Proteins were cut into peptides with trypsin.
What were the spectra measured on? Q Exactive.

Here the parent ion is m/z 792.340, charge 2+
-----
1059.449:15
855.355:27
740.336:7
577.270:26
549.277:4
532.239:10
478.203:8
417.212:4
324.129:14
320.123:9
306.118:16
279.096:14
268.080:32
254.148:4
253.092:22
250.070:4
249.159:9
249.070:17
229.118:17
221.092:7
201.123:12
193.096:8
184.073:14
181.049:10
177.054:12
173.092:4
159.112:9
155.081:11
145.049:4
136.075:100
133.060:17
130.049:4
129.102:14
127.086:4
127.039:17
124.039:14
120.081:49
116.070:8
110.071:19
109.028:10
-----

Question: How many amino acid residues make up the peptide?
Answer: Residue count: 14.

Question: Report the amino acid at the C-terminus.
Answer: D (aspartate).

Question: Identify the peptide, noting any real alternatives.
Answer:
1. HDAPGVYDFGYIDD (0.99)

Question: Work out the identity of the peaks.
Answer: 110.071 -> imm. H | 120.081 -> imm. F | 127.086 -> int(PG-CO) | 136.075 -> imm. Y | 155.081 -> int(PG) | 193.096 -> int(GY-CO) | 201.123 -> int(ID-CO) | 221.092 -> int(GY) | 229.118 -> int(ID) | 249.070 -> y2 | 253.092 -> b2 | 254.148 -> int(PGV) | 279.096 -> int(YD) | 306.118 -> b3-H2O | 320.123 -> int(DFG) | 324.129 -> b3 | 417.212 -> int(PGVY) | 478.203 -> b5 | 532.239 -> int(PGVYD) | 549.277 -> a6 | 577.270 -> b6 | 740.336 -> b7 | 855.355 -> b8 | 1059.449 -> b10

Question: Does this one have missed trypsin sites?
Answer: No.

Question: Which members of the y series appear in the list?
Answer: y2.